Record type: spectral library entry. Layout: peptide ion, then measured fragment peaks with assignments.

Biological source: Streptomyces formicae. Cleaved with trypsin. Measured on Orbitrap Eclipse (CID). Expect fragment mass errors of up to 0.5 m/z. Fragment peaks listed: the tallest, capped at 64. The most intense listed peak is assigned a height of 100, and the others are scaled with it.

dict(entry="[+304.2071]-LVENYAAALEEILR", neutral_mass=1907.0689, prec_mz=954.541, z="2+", x=[305.30,390.31,401.18,418.33,462.32,497.70,517.47,530.41,533.27,568.88,646.43,659.30,712.02,760.52,772.50,808.54,843.49,895.45,914.56,915.33,923.53,924.60,926.73,936.91,939.06,945.63,946.05,985.65,994.57,1058.45,1065.61,1066.45,1136.65,1148.64,1245.73,1249.75,1262.69,1263.76,1373.70,1378.73,1379.96,1391.72,1392.66,1490.79,1491.77,1501.76,1507.78,1603.72,1620.81,1676.96,1678.93,1730.88,1733.93,1735.02,1746.91,1747.92,1748.97,1749.90,1750.94,1751.91,1752.97,1753.98,1755.09,1779.94], h=[8.61,14.65,7.26,43.58,7.87,8.18,27.03,18.62,10.62,13.11,23.96,8.95,4.05,21.57,14.18,4.90,23.08,4.73,19.68,4.16,19.75,4.68,4.23,8.94,5.31,10.54,13.37,25.32,26.07,3.95,33.47,3.71,25.61,27.98,4.45,26.17,53.96,5.42,5.04,25.95,3.88,72.71,16.03,100.00,16.85,4.69,8.41,6.72,5.76,4.54,20.97,4.79,15.42,6.91,14.31,60.06,32.23,29.44,84.13,46.26,53.17,53.27,5.15,4.75], label=["","a1","y3","b1","","","b2","y4","","","b3","y5","","b4","y6","","y7","a5","y8","","b5","b5 iso1","","","","precursor-H2O^2","","y9","b6","","b7","b7 iso1","b8","y10","y11-NH3","b9","y11","y11 iso1","y12-H2O","b10","","y12","y12 iso1","y13","y13 iso1","","b11","","b12","","","","b13","b13 iso1","","","","","","","","","",""])
Certainty: 0.99

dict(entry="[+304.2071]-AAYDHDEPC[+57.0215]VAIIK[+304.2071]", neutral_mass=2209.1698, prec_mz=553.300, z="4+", x=[282.69,283.16,339.22,339.66,376.19,417.29,417.73,450.34,451.32,452.31,458.22,463.50,479.76,480.22,487.22,487.57,488.19,488.61,489.25,492.79,493.37,504.96,512.13,514.85,515.22,518.20,518.99,520.88,521.31,529.19,529.79,538.79,539.78,544.33,544.74,563.32,564.44,565.35,579.38,580.47,581.47,587.29,587.76,677.52,678.54,716.38,725.41,730.42,730.96,731.80,732.35,750.41,751.31,751.77,752.25,767.36,767.84,768.40,771.88,772.54,780.87,781.37,823.87,824.45], h=[14.03,4.39,6.22,3.08,3.10,2.57,3.08,3.19,77.59,14.00,2.43,3.74,2.70,3.81,4.17,2.90,11.51,4.26,19.91,14.62,3.45,3.15,100.00,3.14,10.38,29.17,4.26,4.39,5.74,3.75,2.66,67.87,10.55,8.21,18.16,2.55,45.00,11.99,19.78,3.15,14.17,37.26,46.83,5.58,2.83,2.73,5.71,7.97,8.45,12.24,11.74,2.86,2.45,2.59,2.62,62.16,52.10,17.55,3.65,5.20,2.97,2.61,37.21,52.10], label=["y2^2","","","","b1","","","","y1","y1 iso1","","","","","","","","","b6^2","","","","","","","","","","","","","","","","","","y2","y2 iso1","","","","","","y3","y3 iso1","","b4","","","b10^2","","","","","","b11^2","","","","","","","b12^2",""])
Certainty: 0.99

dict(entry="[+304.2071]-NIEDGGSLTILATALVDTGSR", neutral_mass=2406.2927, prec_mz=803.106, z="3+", x=[319.19,420.25,421.22,451.34,517.30,535.24,536.34,537.26,587.28,587.81,596.28,596.81,616.32,634.35,635.33,643.93,644.45,644.95,653.33,709.40,710.03,729.58,744.86,745.39,746.00,747.28,747.58,748.48,782.75,783.23,785.30,785.72,786.48,791.40,791.79,818.47,819.46,821.92,822.55,823.13,831.49,887.51,888.02,888.59,919.50,920.49,937.08,937.56,938.10,970.47,972.50,973.49,990.58,991.52,1044.99,1045.57,1046.10,1064.93,1065.54,1085.55,1086.60,1103.60,1104.60,1117.45], h=[9.56,20.50,6.52,6.34,17.53,44.82,17.14,6.38,14.48,17.19,7.93,8.59,14.64,36.55,17.42,69.19,43.07,8.61,9.28,36.16,46.85,16.97,20.76,42.97,8.69,18.13,20.76,28.59,7.50,11.02,17.33,8.52,16.05,21.23,11.72,19.95,8.74,54.25,76.81,18.15,16.91,42.48,72.90,19.47,18.15,12.50,42.50,100.00,32.32,7.37,14.27,9.47,15.87,9.07,9.35,37.50,12.78,22.14,13.66,6.60,8.12,10.92,9.48,8.62], label=["y3","y4","y4 iso1","y9-H2O^2","y5-H2O","y5","y5 iso1","","","","b9^2","","y6-H2O","y6","y6 iso1","b10-H2O^2","","","b10^2","b11^2","","","","b12^2","","y7","","a4","","","","","","","","y8","y8 iso1","b14-H2O^2","","","","b15^2","","","y9","y9 iso1","b16^2","","","","y10-H2O","y10-H2O iso1","y10","y10 iso1","","b18^2","","","","y11-H2O","y11-NH3","y11","y11 iso1","b20^2"])
Certainty: 0.99

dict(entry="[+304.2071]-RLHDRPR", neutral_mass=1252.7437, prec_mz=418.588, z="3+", x=[157.03,175.05,272.11,305.22,324.97,340.23,340.70,360.79,366.12,366.60,379.05,383.01,383.43,383.83,388.22,388.79,390.24,391.91,392.42,393.14,396.81,397.30,397.82,398.14,398.57,398.93,400.11,400.45,400.91,401.70,402.81,403.25,403.76,404.64,407.00,407.63,409.25,409.69,410.21,412.74,413.76,428.26,436.76,454.80,491.74,498.24,540.31,540.82,541.29,541.75,542.32,549.33,549.81,550.29,563.73,619.44,662.44,675.34,676.52,678.45,679.36,680.37,681.28,682.37], h=[4.28,4.33,3.63,6.02,1.96,7.78,3.94,4.70,2.00,20.58,2.61,4.65,4.64,4.96,4.24,3.89,8.09,3.17,4.65,2.29,3.40,75.59,3.49,4.01,26.83,23.93,3.07,2.87,29.47,2.59,3.08,4.27,8.40,19.40,21.34,3.67,14.60,29.15,30.44,100.00,6.70,4.95,15.86,2.39,4.49,2.86,2.29,4.46,2.71,3.67,3.74,20.00,25.12,4.37,2.28,2.07,5.47,2.19,4.31,3.54,7.86,4.95,3.02,2.09], label=["","y1","","","","","","","","","","","","","","","","","","","","y6^2","","","","","","","","","","","","","","","","","y3-H2O","precursor-H2O^3","","y3","","","","","","","","","","","","","","","","","","","","","",""])
Certainty: 0.95

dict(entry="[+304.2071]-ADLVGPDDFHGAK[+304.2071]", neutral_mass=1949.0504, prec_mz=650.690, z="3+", x=[358.75,429.07,432.28,432.83,451.37,489.26,491.27,504.75,505.22,522.36,538.34,579.42,580.47,598.62,604.44,610.06,615.49,615.96,616.33,618.88,619.50,620.26,621.36,622.47,622.96,623.38,624.02,624.60,625.07,629.31,629.95,633.25,633.58,636.65,640.52,640.97,641.85,642.39,686.39,686.92,687.35,703.49,715.44,716.48,717.41,730.89,751.05,774.74,861.40,867.19,888.95,889.49,895.87,896.40,896.91,897.43,897.94,898.47,899.07,943.58,1087.53,1088.58,1234.66,1235.61], h=[18.14,29.66,25.24,13.75,41.58,11.24,12.98,33.67,19.23,23.35,11.98,75.20,32.42,39.09,13.85,28.08,22.29,39.97,35.57,51.17,31.86,16.58,16.83,16.61,12.41,16.39,14.99,71.04,36.57,13.88,25.61,22.18,18.55,19.51,16.24,14.43,23.79,31.15,23.03,19.64,11.21,19.35,15.06,12.23,11.20,12.96,13.68,17.16,10.93,11.49,32.10,30.81,34.20,16.93,23.69,40.19,44.34,100.00,69.63,17.11,18.90,18.81,17.27,15.83], label=["y4^2","","y5^2","","y1","","b2","","","y2","","y3","y3 iso1","","b3","","","","","","","","","","","","","y9^2","","","","","","","","","","","b10^2","","","b4","","","","y11^2","","","","","","","","","","","","","","","b8","","b9","b9 iso1"])
Certainty: 0.99